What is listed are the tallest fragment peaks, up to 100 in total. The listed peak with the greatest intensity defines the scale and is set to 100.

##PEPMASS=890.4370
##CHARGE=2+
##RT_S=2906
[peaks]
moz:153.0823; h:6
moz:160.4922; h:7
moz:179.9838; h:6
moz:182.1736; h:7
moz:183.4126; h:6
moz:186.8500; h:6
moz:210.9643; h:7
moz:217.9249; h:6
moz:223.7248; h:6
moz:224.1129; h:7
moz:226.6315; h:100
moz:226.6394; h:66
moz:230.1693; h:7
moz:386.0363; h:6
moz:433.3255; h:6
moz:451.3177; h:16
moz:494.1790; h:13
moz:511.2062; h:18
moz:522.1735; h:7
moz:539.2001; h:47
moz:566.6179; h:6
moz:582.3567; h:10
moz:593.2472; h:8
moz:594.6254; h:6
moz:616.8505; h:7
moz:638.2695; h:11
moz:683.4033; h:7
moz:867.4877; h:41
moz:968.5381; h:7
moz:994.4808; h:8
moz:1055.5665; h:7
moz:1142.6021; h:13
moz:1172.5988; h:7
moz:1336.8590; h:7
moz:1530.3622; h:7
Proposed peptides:
#1 [+42.0106]-MNNHVSSTPSTMK[+304.2071], firm
Modifications: acetylation on the N-terminus and a TMTpro tag on K13 | Formula: C67[13C]7H123N19[15N]2O25S2 | Calculated monoisotopic mass: 1778.8616 Da | Precursor mass error: -1.2 ppm | Explained intensity: 37% | Bond coverage: 8 of 12 | Residues the ladder does not order: M1-H4, P9-S10
Identified fragments:
ion	m/z
y1	451.3177
y2	582.3567
y3	683.4033
y5	867.4877
y6	968.5381
y7	1055.5665
y8	1142.6021
b4	539.2001
b5	638.2695
b4-17	522.1735
a4	511.2062

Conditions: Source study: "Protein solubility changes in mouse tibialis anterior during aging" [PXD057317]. This one is from Mus musculus. Recorded for this sample: material: tibialis anterior muscle; fraction: 54. The sample was digested using trypsin. For these measurements the instrument was Orbitrap Exploris 480 and fragmentation was done by HCD.